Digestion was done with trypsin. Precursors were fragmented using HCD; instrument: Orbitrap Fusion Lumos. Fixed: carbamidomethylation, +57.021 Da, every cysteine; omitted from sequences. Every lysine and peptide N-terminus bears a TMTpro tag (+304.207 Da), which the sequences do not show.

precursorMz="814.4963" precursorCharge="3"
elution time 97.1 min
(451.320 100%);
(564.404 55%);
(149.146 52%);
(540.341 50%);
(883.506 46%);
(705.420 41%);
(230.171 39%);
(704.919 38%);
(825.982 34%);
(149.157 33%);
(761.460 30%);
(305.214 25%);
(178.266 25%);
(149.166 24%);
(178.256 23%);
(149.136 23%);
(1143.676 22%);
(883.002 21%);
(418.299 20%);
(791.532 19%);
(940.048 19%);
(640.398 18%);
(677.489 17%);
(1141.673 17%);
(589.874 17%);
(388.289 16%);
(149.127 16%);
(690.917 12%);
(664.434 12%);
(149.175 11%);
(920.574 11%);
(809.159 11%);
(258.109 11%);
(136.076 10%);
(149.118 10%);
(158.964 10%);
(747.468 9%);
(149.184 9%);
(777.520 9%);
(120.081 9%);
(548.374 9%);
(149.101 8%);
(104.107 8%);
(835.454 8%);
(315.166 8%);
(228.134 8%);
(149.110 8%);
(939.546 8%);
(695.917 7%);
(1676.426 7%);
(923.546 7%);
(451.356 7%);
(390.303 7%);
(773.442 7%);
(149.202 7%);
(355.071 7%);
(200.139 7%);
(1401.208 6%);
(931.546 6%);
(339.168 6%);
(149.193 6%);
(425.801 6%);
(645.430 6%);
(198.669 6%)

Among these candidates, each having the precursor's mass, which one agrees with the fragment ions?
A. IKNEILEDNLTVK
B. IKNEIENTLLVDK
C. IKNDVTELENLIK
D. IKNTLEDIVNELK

The answer is C, IKNDVTELENLIK.

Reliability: 99%
Identified fragments: 451.320 y1, 564.404 y2, 677.489 y3, 791.532 y4, 920.574 y5, 418.299 b1, 425.801 b2 2+, 540.341 b4 2+, 589.874 b5 2+, 640.398 b6 2+, 704.919 b7 2+, 761.460 b8 2+, 825.982 b9 2+, 883.002 b10 2+, 939.546 b11 2+, 695.917 b7-H2O 2+, 390.303 a1, 200.139 int. NL-CO, 228.134 int. NL, 305.214 intact tag, 705.420 b7 2+ isotope